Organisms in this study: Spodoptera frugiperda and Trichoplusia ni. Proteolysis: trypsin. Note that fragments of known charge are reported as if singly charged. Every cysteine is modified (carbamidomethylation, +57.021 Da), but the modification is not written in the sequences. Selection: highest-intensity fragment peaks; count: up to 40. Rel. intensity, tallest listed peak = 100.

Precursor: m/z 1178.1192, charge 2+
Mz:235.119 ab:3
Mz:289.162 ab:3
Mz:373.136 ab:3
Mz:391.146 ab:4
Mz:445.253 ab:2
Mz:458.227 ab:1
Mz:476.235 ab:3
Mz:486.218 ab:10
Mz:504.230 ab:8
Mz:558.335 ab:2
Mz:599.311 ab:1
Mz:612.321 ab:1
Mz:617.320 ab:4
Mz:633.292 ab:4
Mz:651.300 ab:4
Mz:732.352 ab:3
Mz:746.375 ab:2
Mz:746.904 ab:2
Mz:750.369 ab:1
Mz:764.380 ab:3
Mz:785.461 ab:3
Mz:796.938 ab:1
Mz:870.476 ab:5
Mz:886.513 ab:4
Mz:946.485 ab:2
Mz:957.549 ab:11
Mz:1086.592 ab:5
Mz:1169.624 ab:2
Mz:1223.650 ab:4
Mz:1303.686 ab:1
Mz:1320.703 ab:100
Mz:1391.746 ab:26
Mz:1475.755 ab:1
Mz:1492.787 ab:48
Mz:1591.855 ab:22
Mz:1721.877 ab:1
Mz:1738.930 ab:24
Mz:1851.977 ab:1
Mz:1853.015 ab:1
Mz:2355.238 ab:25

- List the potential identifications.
  ISSDTIFVTAPHEATGGIIGVNR
How sure: 0.99
Also possible: n/a

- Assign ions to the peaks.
  235.12 -> internal-PH; 289.16 -> y2; 391.15 -> internal-SSDT; 445.25 -> y4; 476.24 -> a5; 486.22 -> b5-H2O; 504.23 -> b5; 558.34 -> y5; 599.31 -> b6-H2O; 612.32 -> y12++; 617.32 -> b6; 746.38 -> b7-H2O; 746.90 -> y15++; 764.38 -> b7; 785.46 -> y8; 886.51 -> y9; 946.49 -> b9-H2O; 957.55 -> y10; 1086.59 -> y11; 1223.65 -> y12; 1303.69 -> y13-NH3; 1320.70 -> y13; 1391.75 -> y14; 1475.76 -> y15-NH3; 1492.79 -> y15; 1591.86 -> y16; 1721.88 -> y17-NH3; 1738.93 -> y17; 2355.24 -> precursor

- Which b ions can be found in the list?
  b5, b6 and b7.